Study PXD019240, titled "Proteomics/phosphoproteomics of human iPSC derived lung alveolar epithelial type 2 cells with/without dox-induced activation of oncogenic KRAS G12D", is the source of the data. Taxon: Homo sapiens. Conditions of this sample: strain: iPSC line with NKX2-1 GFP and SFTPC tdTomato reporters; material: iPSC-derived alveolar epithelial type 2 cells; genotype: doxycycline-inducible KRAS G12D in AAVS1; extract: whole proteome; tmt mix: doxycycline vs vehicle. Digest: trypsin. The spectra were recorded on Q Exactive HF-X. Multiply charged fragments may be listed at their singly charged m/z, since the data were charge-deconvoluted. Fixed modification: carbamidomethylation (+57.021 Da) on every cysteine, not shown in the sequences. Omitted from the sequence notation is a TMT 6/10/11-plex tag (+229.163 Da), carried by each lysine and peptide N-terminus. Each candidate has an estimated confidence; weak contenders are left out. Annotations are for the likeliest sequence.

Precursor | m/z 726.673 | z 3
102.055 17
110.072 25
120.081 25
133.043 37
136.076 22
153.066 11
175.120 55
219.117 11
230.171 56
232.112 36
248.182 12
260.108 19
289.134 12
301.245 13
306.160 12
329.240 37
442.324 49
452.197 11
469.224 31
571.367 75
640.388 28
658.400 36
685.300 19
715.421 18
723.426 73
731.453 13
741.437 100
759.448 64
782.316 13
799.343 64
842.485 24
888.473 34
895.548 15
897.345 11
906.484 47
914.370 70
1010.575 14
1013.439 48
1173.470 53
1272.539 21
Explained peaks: y1 = 175.120; y2 = 306.160; y3 = 469.224; y5 = 685.300; y6 = 799.343; y7 = 914.370; y8 = 1013.439; y9 = 1173.470; y10 = 1272.539; b1 = 329.240; b2 = 442.324; b3 = 571.367; b4 = 658.400; b5 = 759.448; b6 = 906.484; y2-NH3 = 289.134; y3-NH3 = 452.197; y6-NH3 = 782.316; y7-NH3 = 897.345; b4-H2O = 640.388; b5-H2O = 741.437; b6-CH4SO = 842.485; b6-H2O = 888.473; a1 = 301.245; a5 = 731.453; int(VC-CO) = 232.112; int(VC) = 260.108; imm(E) = 102.055; imm(C(cam)) = 133.043; imm(Y) = 136.076; tag ion = 230.171
Ranked matches:
* VLESTM(ox)VCVDNSEYMR [very strong]
Mods: oxidation on M6 | Matched intensity: 85% | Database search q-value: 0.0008 | Source protein: 26S proteasome non-ATPase regulatory subunit 4 (PSMD4, P55036) | Location: 2-17